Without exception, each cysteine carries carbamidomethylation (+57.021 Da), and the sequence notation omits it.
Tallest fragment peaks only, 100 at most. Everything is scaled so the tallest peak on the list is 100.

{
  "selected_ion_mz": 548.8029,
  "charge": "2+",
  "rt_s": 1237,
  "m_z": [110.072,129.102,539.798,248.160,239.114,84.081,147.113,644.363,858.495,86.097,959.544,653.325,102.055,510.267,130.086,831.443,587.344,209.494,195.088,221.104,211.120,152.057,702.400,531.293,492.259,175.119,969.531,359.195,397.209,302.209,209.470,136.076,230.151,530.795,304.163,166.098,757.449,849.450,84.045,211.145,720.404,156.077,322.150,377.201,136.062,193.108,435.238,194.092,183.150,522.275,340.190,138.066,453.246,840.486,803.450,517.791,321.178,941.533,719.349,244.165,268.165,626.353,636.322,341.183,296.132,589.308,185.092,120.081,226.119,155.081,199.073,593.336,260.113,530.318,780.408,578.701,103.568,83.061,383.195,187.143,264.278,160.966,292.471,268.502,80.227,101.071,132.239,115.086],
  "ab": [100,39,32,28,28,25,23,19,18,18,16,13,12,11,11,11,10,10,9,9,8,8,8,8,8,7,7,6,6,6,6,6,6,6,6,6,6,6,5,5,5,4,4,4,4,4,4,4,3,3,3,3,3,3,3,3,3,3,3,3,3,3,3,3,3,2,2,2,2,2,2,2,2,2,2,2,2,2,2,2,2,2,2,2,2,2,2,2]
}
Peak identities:
m/z 147.113: y1 +K
m/z 248.160: y2 +T
m/z 377.201: y3 +E
m/z 587.344: y5 +PL
m/z 644.363: y6 +G
m/z 757.449: y7 +L
m/z 858.495: y8 +T
m/z 959.544: y9 +T
m/z 239.114: b2 +HT
m/z 453.246: b4 +TL
m/z 510.267: b5 +G
m/z 304.163: b6^2 +P
m/z 720.404: b7 +L
m/z 849.450: b8 +E
m/z 129.102: y1-18
m/z 130.086: y1-17
m/z 230.151: y2-18
m/z 359.195: y3-18
m/z 626.353: y6-18
m/z 840.486: y8-18
m/z 941.533: y9-18
m/z 221.104: b2-18
m/z 322.150: b3-18
m/z 435.238: b4-18
m/z 492.259: b5-18
m/z 589.308: b6-18
m/z 702.400: b7-18
m/z 831.443: b8-18
m/z 211.120: a2
m/z 539.798: prec-18^2
m/z 155.081: int(GP)
m/z 183.150: int(PL-28)
m/z 211.145: int(PL)
m/z 268.165: int(LGP)
m/z 340.190: int(PLE)
m/z 397.209: int(GPLE)
m/z 84.045: imm E-18
m/z 84.081: imm K-17
m/z 86.097: imm L/I
m/z 102.055: imm E
m/z 110.072: imm H
Best hit: HTTLGPLETK, confident, 99%
Mods: none | Elemental formula: C48H81N13O16 | Monoisotopic mass: 1095.5924 Da | Share of listed intensity explained: 74%

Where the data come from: Species of origin: Ursus arctos arctos. Recorded for this sample: material: blood plasma (EDTA); extract: 50K MWCO filter permeate. Proteolysis was carried out with trypsin. The spectra come from Q Exactive HF, and fragmentation was by HCD.